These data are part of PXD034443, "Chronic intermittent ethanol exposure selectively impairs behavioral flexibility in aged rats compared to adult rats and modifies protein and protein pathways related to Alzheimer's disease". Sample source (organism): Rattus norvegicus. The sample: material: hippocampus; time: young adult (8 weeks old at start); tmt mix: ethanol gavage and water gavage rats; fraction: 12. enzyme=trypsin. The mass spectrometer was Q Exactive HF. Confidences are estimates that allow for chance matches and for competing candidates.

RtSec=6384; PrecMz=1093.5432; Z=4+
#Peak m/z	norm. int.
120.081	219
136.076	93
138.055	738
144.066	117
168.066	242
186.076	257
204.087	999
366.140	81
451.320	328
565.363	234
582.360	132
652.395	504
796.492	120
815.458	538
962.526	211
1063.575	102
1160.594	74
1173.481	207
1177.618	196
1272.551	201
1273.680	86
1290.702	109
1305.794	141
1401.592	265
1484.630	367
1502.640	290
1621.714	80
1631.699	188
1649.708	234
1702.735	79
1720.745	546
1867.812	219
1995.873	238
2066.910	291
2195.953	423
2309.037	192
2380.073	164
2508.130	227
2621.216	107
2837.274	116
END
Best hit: PEEVHHGEEEVETFAFQAEIAQLM[+15.9949]SLIINTFYSNK[+304.2071] [0.85]; alternatively EPEVHHGEEEVETFAFQAEIAQLM[+15.9949]SLIINTFYSNK[+304.2071] [0.10]
These differ by one swap of neighbours.
Formula: C190[13C]7H297N45[15N]2O63S | Error: +1.4 ppm | Matched intensity: 72% | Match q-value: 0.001 | Observed mass: 4370.144 Da | Order not shown by the fragments: P1-E10, M24-I27
Fragment matches (top candidate): {"Imm-F": 120.081, "Imm-Y": 136.076, "y1": 451.320, "y2": 565.363, "y3": 652.395, "y4": 815.458, "y5": 962.526, "y6": 1063.575, "y7-NH3": 1160.594, "b10": 1173.481, "y7": 1177.618, "b11": 1272.551, "y8-NH3": 1273.680, "y8": 1290.702, "b12": 1401.592, "b13-H2O": 1484.630, "b13": 1502.640, "a14": 1621.714, "b14-H2O": 1631.699, "b14": 1649.708, "b15-H2O": 1702.735, "b15": 1720.745, "b16": 1867.812, "b17": 1995.873, "b18": 2066.910, "b19": 2195.953, "b20": 2309.037, "b21": 2380.073, "b22": 2508.130, "b23": 2621.216, "b25-H2O": 2837.274}